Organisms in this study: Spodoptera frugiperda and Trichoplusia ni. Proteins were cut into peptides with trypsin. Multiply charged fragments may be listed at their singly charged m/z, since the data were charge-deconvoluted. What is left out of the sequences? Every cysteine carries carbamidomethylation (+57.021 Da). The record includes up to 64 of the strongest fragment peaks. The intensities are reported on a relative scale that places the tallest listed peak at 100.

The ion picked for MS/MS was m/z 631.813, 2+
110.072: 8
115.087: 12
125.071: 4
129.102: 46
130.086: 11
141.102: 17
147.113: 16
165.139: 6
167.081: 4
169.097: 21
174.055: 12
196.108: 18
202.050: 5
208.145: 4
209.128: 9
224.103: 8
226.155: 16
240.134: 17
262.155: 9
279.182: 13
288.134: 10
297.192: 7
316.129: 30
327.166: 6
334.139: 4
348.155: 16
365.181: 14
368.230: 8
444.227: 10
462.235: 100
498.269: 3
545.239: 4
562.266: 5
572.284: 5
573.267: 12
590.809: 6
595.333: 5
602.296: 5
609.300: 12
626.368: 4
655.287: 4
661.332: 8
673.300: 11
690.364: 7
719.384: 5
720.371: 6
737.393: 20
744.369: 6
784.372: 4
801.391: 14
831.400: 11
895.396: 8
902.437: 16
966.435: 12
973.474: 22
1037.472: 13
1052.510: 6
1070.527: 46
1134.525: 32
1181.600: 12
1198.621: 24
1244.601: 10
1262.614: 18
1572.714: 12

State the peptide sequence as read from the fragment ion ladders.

The precursor ion (m/z 631.813, charge 2+) has a neutral mass of 1261.611 Da.

With water plus a proton (19.018) as the starting point, the y ladder from the C-terminus reads:
y1 147.113: +128.095 = K
y? 365.181: +218.068 = a gap that may be A + M(+15.99), or M + S (this step gives no order)
y? 462.235: +97.054 = P
y? 661.332: +199.097 = a gap that may be A + Q (this step gives no order)
y? 895.396: +234.064 = a gap that may be M(+15.99) + S (this step gives no order)
y? 966.435: +71.039 = A
y? 1037.472: +71.037 = A
y? 1134.525: +97.053 = P
End of the y ladder to MH+: 128.09 = K

b series, reading in from the N-terminus, initial value a proton (1.007):
b2 226.155: +225.148 = a gap that may be K + P (this step gives no order)
b3 297.192: +71.037 = A
b4 368.230: +71.038 = A
b6 602.296: +234.066 = a gap that may be M(+15.99) + S (this step gives no order)
b8 801.391: +199.095 = a gap that may be A + Q (this step gives no order)
Step from the last b ion to MH+ less water: 443.22 = residues left unassigned

So far the sequence reads KPAA[234.066][199.095]P[218.068]K, with masses in place of the unread parts.

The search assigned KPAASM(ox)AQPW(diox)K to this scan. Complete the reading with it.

- SM(ox): calculated 234.067, observed 234.066
- AQ: calculated 199.096, observed 199.095
- W(diox): calculated 218.069, observed 218.068
Total: 1261.613 Da calculated, 1261.611 Da from the precursor.

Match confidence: probable, 90%
Peak identities:
m/z 462.235: y_3
m/z 1070.527: y_10-CH4SO
m/z 129.102: y_1-H2O
m/z 1134.525: y_10
m/z 973.474: y_9-CH4SO
m/z 737.393: b_8-CH4SO
m/z 1262.614: parent
m/z 240.134: int. PAA
m/z 348.155: y_2-NH3
m/z 902.437: y_8-CH4SO
m/z 147.113: y_1
m/z 226.155: b_2
m/z 365.181: y_2
m/z 801.391: b_8
m/z 1037.472: y_9
m/z 279.182: b_3-H2O
m/z 573.267: y_4-NH3
m/z 966.435: y_8
m/z 831.400: y_7-CH4SO
m/z 130.086: y_1-NH3
m/z 444.227: y_3-H2O
m/z 209.128: b_2-NH3
m/z 368.230: b_4
m/z 895.396: y_7
m/z 661.332: y_5
m/z 297.192: b_3
m/z 1052.510: b_10-CH4SO
m/z 744.369: y_6-CH4SO
m/z 327.166: int. PAAS
m/z 572.284: y_4-H2O
m/z 602.296: b_6
m/z 208.145: b_2-H2O
m/z 545.239: int. PAASM(ox)A
m/z 784.372: b_8-NH3